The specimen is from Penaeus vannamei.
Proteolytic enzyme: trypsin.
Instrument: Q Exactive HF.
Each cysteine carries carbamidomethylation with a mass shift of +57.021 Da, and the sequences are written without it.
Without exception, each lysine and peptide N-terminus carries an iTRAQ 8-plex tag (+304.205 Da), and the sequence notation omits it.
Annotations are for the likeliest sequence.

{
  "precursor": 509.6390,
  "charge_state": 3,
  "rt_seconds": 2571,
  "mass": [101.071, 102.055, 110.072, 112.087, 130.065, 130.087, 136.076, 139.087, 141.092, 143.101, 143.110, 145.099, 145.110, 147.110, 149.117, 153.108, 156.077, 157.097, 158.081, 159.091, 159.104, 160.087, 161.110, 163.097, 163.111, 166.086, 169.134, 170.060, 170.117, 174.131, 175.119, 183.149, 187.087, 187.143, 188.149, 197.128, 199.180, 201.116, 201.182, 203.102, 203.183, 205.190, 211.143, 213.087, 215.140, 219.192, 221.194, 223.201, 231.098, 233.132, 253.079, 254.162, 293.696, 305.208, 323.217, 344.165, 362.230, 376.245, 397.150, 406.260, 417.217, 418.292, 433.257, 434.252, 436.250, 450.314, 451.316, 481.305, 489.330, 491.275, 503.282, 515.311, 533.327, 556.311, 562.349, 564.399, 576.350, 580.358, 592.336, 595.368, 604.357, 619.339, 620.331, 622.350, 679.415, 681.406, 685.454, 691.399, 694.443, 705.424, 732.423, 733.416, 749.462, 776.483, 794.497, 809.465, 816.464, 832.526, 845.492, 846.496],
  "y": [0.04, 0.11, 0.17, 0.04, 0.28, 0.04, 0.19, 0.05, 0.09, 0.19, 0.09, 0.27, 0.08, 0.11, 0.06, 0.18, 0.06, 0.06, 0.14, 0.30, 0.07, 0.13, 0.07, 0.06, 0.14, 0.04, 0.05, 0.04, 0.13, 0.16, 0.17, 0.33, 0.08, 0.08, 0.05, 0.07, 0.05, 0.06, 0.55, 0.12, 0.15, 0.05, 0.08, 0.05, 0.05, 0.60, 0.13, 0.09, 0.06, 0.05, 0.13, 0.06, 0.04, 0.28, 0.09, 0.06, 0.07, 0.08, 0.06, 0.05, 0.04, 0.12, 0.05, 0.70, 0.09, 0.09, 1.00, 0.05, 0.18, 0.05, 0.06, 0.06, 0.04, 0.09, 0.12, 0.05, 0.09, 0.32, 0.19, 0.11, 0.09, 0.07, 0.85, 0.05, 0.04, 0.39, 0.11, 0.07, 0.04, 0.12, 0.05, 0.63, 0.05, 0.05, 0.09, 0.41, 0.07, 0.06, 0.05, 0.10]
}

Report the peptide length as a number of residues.
It has 7 residues.

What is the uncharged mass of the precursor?
With 1.00728 as the proton mass, (m/z − 1.00728) × 3 = 1525.895 Da.

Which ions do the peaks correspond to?
m/z 451.316: y1
m/z 580.358: y2
m/z 681.406: y3
m/z 794.497: y4
m/z 434.252: b1
m/z 620.331: b2
m/z 733.416: b3
m/z 846.496: b4
m/z 562.349: y2-H2O
m/z 776.483: y4-H2O
m/z 406.260: a1
m/z 592.336: a2
m/z 705.424: a3
m/z 102.055: imm. E
m/z 159.091: imm. W
m/z 305.208: tag ion

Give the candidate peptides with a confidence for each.
EWLLTEK, probability 99%

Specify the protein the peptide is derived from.
Reticulocalbin-3 (C7M84_021623, A0A3R7MFV7), residues 239 to 245.

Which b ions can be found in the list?
b1, b2, b3 and b4.

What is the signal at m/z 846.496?
Ion b4 is the peak at m/z 846.496: the first 4 residues (EWLL), charge 1+.

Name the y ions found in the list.
y1, y2, y3 and y4.